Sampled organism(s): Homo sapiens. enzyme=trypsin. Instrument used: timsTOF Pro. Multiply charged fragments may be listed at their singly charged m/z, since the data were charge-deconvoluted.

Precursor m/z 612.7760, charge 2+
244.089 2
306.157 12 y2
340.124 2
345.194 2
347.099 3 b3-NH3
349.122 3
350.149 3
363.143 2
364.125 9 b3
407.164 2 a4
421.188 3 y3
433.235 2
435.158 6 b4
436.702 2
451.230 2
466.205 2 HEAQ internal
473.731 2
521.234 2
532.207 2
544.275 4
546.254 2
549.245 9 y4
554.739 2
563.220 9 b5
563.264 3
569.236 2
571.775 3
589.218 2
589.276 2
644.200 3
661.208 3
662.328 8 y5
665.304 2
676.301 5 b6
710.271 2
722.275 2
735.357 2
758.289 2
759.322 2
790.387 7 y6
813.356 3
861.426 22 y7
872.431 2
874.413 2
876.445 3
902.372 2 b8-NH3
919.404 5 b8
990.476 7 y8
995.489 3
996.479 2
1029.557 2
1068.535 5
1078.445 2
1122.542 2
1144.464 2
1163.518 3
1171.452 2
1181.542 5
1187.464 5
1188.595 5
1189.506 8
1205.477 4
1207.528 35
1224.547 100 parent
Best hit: N(-nh3)HEAQIQDMR (75%)
Precursor neutral mass: 1223.537 Da